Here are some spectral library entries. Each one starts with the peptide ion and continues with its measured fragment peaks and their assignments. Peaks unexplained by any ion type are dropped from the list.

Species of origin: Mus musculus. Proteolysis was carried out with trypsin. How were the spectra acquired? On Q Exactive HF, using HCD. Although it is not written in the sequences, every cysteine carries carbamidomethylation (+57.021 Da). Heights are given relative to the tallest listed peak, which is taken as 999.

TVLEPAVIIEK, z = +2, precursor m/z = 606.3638
[129.102,729] "y1-H2O"
[130.086,156] "y1-NH3"
[147.112,224] "y1"
[173.128,999] "a2"
[199.180,192] "int. II-CO"
[201.122,568] "b2"
[215.138,206] "int. LE-CO"
[227.174,72] "int. II"
[243.133,181] "int. LE"
[268.164,137] "int. PAV"
[314.206,93] "b3"
[381.248,135] "int. PAVI"
[385.243,146] "y7++"
[389.238,78] "y3"
[502.322,95] "y4"
[623.377,87] "int. PAVIIE"
[769.480,412] "y7"
[898.524,80] "y8"
[1011.606,201] "y9"
Posterior probability: 0.99